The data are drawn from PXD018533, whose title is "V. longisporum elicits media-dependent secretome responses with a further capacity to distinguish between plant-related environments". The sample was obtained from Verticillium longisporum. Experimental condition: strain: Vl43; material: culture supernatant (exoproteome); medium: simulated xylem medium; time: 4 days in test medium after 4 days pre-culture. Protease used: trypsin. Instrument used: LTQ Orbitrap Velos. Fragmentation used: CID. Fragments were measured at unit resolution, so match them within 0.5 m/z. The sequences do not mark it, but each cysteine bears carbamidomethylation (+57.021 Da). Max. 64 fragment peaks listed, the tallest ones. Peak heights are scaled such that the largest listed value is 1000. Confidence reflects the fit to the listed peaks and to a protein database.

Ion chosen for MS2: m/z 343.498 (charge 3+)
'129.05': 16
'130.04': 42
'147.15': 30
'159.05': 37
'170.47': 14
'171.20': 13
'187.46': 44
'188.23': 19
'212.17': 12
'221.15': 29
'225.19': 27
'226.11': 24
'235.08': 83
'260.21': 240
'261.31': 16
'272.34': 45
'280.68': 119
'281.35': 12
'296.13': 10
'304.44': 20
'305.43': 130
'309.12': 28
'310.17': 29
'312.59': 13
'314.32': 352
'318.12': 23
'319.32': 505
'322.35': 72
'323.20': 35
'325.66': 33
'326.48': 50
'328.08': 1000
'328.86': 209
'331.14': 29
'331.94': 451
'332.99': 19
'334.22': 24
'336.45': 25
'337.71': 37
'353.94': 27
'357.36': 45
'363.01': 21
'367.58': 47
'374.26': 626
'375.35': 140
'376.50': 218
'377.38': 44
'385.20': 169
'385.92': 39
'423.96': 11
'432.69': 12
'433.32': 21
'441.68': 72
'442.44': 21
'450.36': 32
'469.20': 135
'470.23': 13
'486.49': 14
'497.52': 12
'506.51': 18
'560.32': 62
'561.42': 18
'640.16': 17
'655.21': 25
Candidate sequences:
#1 SHDEWNLK 99%
Calculated mass: 1027.4723 Da
Matched intensity: 61%
Bonds covered: 5 of 7
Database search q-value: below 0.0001
Assignments: y1 (147.15), Imm-W (159.05), b2 (225.19), b4++ (235.08), y2 (260.21), y4++ (280.68), b5-H2O++ (319.32), b5++ (328.08), y3 (374.26), y3 M+1 (375.35), b6-H2O++ or b6-NH3++ (376.50), b6++ (385.20), b7++ (441.68), b4 (469.20), b4 M+1 (470.23), y4 (560.32), y4 M+1 (561.42), b5 (655.21)